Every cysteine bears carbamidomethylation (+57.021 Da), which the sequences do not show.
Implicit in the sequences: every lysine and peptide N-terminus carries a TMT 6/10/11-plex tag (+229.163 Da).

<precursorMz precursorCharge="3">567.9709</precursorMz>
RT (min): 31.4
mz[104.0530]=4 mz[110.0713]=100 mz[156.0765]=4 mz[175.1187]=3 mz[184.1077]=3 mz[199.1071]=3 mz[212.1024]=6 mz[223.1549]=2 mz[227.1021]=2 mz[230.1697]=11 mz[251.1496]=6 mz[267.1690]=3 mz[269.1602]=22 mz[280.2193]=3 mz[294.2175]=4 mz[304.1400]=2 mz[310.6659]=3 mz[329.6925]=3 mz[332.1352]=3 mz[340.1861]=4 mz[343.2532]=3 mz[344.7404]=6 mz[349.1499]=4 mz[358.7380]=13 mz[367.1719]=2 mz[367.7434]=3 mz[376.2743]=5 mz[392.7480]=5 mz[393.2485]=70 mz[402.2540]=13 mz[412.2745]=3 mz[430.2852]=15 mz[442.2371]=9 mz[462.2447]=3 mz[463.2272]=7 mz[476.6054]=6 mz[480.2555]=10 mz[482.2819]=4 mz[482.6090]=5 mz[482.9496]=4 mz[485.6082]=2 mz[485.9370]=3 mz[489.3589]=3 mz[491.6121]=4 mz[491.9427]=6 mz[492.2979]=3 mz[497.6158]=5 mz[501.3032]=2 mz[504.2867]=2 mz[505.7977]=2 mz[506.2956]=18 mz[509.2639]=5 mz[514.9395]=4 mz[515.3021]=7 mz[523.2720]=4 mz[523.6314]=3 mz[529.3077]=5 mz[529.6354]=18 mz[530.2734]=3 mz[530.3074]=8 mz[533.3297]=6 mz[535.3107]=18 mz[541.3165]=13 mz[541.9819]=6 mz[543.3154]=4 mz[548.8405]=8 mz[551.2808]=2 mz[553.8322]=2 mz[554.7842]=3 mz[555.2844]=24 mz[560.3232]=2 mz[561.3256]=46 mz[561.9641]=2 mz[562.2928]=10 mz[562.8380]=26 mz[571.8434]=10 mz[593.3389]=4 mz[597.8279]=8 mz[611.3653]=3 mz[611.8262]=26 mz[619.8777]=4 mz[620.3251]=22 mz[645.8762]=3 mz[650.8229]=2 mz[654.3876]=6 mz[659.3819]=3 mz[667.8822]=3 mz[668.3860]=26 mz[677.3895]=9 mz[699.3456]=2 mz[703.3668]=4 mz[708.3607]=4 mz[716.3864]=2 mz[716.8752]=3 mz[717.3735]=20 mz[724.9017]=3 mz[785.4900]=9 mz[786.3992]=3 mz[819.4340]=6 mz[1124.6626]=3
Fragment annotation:
mz,ion
110.0713,imm H
393.2485,b3-H3PO4++
668.3860,b8-H3PO4++
611.8262,b6++
562.8380,b6-H3PO4++
555.2844,b5++
269.1602,y2
717.3735,b8++
535.3107,p-H3PO4+++
506.2956,b5-H3PO4++
358.7380,b2++
230.1697,tag ion
480.2555,y4
562.2928,p-NH3+++
442.2371,b3++
785.4900,b3-H3PO4
463.2272,y4-NH3
819.4340,y7
212.1024,internal PN
251.1496,y2-H2O
294.2175,b1++
340.1861,internal PEL
593.3389,y5
611.3653,b7-H3PO4++
199.1071,internal PE-CO
184.1077,internal PN-CO
462.2447,y4-H2O
1124.6626,b6-H3PO4
561.9641,p-H2O+++
227.1021,internal PE
551.2808,internal PELPN
Proposed peptides:
1. KES[Phospho]PELPNHL - 0.99
Modifications: phosphorylation on S3
Chemical formula: C67[13C]8H123N16[15N]2O24P
Theoretical neutral mass: 1700.8904 Da
Mass error: +0.3 ppm
Bonds covered: 6 of 9
From protein: alpha-1,2-Mannosidase (man1a1, Q5RHM7)
Residues: 608-617
Protein's organism: Danio rerio
Precursor neutral mass: 1700.891 Da
Specificity: one end was not made by the enzyme

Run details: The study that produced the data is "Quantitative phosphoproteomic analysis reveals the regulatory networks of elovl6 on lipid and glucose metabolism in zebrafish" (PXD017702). The analysed material came from Danio rerio. Digestion: trypsin. These are HCD spectra acquired on Q Exactive Plus.